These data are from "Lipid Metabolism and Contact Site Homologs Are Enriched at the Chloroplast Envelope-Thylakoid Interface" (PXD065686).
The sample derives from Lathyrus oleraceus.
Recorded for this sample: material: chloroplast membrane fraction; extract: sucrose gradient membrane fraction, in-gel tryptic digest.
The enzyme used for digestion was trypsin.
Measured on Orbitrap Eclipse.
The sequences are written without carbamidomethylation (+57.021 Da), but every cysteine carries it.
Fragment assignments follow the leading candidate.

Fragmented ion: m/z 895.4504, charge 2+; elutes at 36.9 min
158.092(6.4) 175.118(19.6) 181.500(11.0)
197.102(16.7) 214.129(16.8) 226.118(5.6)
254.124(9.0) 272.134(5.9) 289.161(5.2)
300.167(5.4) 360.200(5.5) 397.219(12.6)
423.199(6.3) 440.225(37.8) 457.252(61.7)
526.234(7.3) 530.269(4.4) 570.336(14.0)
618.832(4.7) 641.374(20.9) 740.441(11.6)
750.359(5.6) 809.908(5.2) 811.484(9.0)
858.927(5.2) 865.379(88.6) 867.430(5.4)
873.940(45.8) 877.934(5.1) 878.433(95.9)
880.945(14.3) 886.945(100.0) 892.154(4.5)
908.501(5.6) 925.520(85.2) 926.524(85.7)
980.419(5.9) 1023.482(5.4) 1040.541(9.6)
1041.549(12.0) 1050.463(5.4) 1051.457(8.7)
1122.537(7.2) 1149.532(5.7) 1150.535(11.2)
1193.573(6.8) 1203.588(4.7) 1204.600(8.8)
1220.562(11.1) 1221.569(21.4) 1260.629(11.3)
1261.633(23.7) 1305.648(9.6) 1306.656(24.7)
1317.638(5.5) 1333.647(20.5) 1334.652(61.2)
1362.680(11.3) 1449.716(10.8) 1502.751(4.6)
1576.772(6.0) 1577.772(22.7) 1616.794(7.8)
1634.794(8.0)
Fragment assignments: 886.945 precursor-17(2+); 865.379 b9; 926.524 y10+i; 925.520 y10; 457.252 y5; 440.225 y5-17; 641.374 y7; 1333.647 b14; 175.118 y1; 214.129 b2; 197.102 b2-17; 570.336 y6; 1041.549 y11+i; 740.441 y8; 1260.629 y13; 1220.562 b13; 1040.541 y11; 1305.648 a14; 811.484 y9; 254.124 b3-17; 158.092 y1-17; 1576.772 y17; 272.134 y3-17; 1149.532 b12; 226.118 internal-PAG; 750.359 b8; 908.501 y10-17; 360.200 y4; 1050.463 b11; 289.161 y3; 530.269 b6
Likeliest peptide: GRGASTGYDNAVALPAGGR
How sure: high, 99%
Alternative assignments: none found
Formula: C74H120N26O26 | Calculated mass: 1788.8867 Da | Precursor mass error: -0.3 ppm | Intensity explained: 59% | Backbone bonds with an ion: 12 of 18 | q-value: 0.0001